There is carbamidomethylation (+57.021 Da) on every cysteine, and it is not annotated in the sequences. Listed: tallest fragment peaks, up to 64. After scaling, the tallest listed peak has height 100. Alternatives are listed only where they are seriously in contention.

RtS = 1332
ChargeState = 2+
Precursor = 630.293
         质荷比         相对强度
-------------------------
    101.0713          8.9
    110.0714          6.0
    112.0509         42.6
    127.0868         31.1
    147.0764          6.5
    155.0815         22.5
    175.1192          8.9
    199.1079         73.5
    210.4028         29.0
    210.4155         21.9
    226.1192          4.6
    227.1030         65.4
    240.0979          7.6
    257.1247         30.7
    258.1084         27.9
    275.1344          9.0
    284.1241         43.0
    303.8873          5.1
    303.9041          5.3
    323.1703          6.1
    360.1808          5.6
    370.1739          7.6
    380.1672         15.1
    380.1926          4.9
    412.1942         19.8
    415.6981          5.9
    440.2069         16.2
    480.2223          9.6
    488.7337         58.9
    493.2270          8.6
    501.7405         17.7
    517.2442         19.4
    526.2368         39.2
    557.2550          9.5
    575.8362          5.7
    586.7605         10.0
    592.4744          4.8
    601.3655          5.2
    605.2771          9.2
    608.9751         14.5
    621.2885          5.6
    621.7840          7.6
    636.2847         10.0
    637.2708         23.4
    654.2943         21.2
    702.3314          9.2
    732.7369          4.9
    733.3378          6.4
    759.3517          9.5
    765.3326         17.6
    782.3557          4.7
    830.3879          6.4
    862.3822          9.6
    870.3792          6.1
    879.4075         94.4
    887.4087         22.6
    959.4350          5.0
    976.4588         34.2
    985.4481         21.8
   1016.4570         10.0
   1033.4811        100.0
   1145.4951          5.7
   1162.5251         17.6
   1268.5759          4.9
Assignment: PQ(+0.98)GPPQQGGHQQ
Match confidence: confident
Modified residues: deamidation on Q2
Backbone bonds with an ion: 10 of 11
Taxon: Homo sapiens
Precursor neutral mass: 1258.571 Da
Stretches of unproven order: none
What each peak is: 147.0764 -> y1 +Q; 275.1344 -> y2 +Q; 412.1942 -> y3 +H; 526.2368 -> y5 +GG; 654.2943 -> y6 +Q; 782.3557 -> y7 +Q; 879.4075 -> y8 +P; 440.2069 -> y8²⁺; 976.4588 -> y9 +P; 488.7337 -> y9²⁺; 1033.4811 -> y10 +G; 517.2442 -> y10²⁺; 1162.5251 -> y11 +Q(+0.98); 227.1030 -> b2 +PQ(+0.98); 284.1241 -> b3 +G; 985.4481 -> b10; 493.2270 -> b10²⁺; 557.2550 -> b11²⁺ +Q; 257.1247 -> y2-H2O; 258.1084 -> y2-NH3; 637.2708 -> y6-NH3; 765.3326 -> y7-NH3; 862.3822 -> y8-NH3; 959.4350 -> y9-NH3; 480.2223 -> y9-NH3²⁺; 1016.4570 -> y10-NH3; 1145.4951 -> y11-NH3; 199.1079 -> a2; 621.2885 -> precursor-H2O²⁺; 621.7840 -> precursor-NH3²⁺; 127.0868 -> int. GP-CO; 155.0815 -> int. GP; 226.1192 -> int. PQ; 323.1703 -> int. PPQ; 380.1672 -> int. QGGH; 380.1926 -> int. GPPQ; 605.2771 -> int. PQQGGH; 101.0713 -> Q immonium; 110.0714 -> H immonium

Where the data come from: This sample is of Homo sapiens origin. The sample: material: stimulated saliva; extract: LysC and trypsin digest; method: nano-LC C18 reversed phase, Q Exactive HF, top12 DDA HCD. Fragmentation by HCD.